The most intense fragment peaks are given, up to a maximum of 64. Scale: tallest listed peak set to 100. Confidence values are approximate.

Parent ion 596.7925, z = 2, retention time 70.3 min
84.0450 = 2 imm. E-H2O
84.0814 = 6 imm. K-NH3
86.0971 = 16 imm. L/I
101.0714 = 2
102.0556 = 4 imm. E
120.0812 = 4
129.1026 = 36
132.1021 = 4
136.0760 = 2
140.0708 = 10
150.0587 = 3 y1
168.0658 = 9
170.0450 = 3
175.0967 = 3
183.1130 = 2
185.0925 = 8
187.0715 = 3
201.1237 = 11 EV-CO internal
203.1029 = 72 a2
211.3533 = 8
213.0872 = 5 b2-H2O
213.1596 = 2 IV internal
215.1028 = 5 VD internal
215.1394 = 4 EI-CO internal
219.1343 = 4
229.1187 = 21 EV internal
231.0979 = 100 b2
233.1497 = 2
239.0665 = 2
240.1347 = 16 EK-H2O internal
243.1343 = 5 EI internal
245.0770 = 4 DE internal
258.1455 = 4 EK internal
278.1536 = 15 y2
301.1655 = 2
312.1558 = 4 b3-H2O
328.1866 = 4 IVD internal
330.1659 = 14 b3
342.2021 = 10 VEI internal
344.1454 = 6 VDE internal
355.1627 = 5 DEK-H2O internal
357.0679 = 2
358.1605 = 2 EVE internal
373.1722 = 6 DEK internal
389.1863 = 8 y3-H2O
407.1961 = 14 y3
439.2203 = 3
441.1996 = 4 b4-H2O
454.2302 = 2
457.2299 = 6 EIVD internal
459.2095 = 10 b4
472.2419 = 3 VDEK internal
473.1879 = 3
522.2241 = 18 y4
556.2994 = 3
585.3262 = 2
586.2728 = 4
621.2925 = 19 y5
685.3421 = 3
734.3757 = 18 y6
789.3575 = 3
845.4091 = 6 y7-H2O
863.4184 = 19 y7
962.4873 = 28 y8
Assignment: TEVEIVDEKM
How sure: almost certain
Taxon: Homo sapiens

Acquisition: This sample is of Homo sapiens origin. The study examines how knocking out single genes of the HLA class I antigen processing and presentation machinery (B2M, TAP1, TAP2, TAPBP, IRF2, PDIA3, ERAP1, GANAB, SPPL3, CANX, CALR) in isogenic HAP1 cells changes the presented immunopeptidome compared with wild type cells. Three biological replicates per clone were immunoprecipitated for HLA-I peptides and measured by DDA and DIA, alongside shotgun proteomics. Sample details: strain: HAP1; material: cultured cells; extract: HLA class I immunopeptides (W6/32 immunoprecipitation). Note that the peptides were measured with no protease digestion. How were the spectra acquired? On Q Exactive HF, using HCD.